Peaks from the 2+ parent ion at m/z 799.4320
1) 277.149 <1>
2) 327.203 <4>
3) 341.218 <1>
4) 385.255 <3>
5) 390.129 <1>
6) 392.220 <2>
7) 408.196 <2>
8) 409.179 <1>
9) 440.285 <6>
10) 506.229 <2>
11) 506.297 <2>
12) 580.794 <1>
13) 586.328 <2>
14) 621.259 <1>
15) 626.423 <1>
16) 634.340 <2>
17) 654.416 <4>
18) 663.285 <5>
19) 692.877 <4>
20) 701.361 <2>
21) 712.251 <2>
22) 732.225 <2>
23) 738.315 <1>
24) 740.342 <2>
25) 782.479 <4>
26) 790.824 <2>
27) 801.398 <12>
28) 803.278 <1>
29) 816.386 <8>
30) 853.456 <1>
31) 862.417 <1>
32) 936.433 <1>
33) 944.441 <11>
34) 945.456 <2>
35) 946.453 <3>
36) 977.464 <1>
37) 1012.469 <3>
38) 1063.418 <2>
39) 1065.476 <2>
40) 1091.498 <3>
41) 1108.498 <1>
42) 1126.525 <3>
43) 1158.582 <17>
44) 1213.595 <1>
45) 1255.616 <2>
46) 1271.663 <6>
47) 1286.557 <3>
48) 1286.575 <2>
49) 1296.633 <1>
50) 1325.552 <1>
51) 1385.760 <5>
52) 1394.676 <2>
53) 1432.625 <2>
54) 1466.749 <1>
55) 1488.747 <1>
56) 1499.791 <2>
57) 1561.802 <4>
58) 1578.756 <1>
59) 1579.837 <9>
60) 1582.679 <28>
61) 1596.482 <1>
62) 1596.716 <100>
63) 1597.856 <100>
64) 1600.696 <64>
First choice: VNLIK[hydroxyisobutyryl]QDDGGSPIR
Match confidence: very likely
PTMs: hydroxyisobutyrylation on K5 | Error: +1.4 ppm | Share of listed intensity explained: 37% | Cleavages seen: 8 of 13 | Order not fixed by the main ion series: V1-N2, G9-S11, P12-R14
Matched peaks: 327.203 b3, 385.255 y3, 440.285 b4, 586.328 y6, 626.423 a5, 654.416 b5, 692.877 y12(2+), 701.361 y7, 782.479 b6, 816.386 y8, 944.441 y9, 1158.582 y10, 1213.595 b11, 1271.663 y11, 1597.856 prec

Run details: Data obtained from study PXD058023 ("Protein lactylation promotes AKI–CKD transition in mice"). Sample from Mus musculus. Experimental condition: material: kidney. Peptides were generated by digestion with trypsin. The instrument in this experiment was timsTOF Pro. Multiply charged fragments may be listed at their singly charged m/z, since the data were charge-deconvoluted.